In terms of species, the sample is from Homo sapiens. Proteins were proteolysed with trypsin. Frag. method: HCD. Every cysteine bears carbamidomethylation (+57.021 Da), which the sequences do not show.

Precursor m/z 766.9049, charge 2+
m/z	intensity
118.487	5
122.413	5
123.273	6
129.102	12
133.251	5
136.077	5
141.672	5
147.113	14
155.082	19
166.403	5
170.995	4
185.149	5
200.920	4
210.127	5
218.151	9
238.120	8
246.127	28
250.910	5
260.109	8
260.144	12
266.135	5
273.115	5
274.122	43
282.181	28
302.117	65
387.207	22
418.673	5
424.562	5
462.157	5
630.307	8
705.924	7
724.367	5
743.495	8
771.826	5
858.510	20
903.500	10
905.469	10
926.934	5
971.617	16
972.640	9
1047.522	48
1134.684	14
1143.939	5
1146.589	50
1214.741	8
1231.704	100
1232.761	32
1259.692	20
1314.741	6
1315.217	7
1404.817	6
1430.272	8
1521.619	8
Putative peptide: PGM(+15.99)PYLDIVREVK
Est. probability: 90%
Modifications: oxidation on M3
Calculated mass: 1531.8069 Da
Backbone bonds with an ion: 4 of 12
Species: Homo sapiens
Observed mass: 1531.795 Da
Ions assigned:
118.487	5	unknown
122.413	5	unknown
123.273	6	unknown
129.102	12	y1-H2O
133.251	5	unknown
136.077	5	immonium Y
141.672	5	unknown
147.113	14	y1
155.082	19	b2
166.403	5	unknown
170.995	4	unknown
185.149	5	unknown
200.920	4	unknown
210.127	5	unknown
218.151	9	unknown
238.120	8	b3-CH4SO
246.127	28	unknown
250.910	5	unknown
260.109	8	unknown
260.144	12	unknown
266.135	5	unknown
273.115	5	unknown
274.122	43	a3
282.181	28	unknown
302.117	65	b3
387.207	22	unknown
418.673	5	unknown
424.562	5	unknown
462.157	5	unknown
630.307	8	unknown
705.924	7	unknown
724.367	5	unknown
743.495	8	unknown
771.826	5	unknown
858.510	20	y7
903.500	10	unknown
905.469	10	unknown
926.934	5	unknown
971.617	16	unknown
972.640	9	unknown
1047.522	48	unknown
1134.684	14	unknown
1143.939	5	unknown
1146.589	50	unknown
1214.741	8	unknown
1231.704	100	y10
1232.761	32	unknown
1259.692	20	unknown
1314.741	6	y11-CH4SO
1315.217	7	unknown
1404.817	6	unknown
1430.272	8	unknown
1521.619	8	unknown